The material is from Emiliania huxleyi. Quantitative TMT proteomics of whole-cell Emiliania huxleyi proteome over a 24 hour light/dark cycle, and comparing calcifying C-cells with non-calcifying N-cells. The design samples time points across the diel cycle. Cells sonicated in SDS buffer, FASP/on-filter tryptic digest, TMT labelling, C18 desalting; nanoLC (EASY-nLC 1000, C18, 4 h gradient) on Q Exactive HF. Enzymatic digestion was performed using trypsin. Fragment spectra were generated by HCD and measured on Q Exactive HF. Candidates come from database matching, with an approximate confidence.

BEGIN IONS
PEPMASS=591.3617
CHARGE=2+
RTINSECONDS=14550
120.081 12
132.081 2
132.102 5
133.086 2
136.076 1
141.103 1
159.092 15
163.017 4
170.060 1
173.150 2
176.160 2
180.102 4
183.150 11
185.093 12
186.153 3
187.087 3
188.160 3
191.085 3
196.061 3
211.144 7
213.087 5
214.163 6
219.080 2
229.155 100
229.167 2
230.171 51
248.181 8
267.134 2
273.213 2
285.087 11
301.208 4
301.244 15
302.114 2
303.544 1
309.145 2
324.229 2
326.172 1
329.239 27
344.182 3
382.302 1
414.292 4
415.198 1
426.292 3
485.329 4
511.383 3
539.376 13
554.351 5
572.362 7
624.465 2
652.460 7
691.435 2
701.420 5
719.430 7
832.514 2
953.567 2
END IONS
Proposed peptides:
1) [TMT6plex]-VPLLWDPL 99%
Mods: a TMT 6/10/11-plex tag on the N-terminus
Monoisotopic mass: 1180.7059 Da
Error: +2.5 ppm
Intensity explained: 67%
Bonds covered: 7 of 7
Peptide ends: one end was not made by the enzyme
Annotated peaks: 132.102: y1, 159.092: immonium W, 185.093: internal-DP-28, 211.144: y2-18, 213.087: internal-DP, 229.155: y2, 230.171: cleaved tag, 301.244: a1, 302.114: internal-WD, 324.229: internal-PLL, 326.172: y3-18, 329.239: b1, 344.182: y3, 415.198: internal-LWD, 426.292: b2, 511.383: a3, 539.376: b3, 624.465: a4, 652.460: b4, 953.567: b6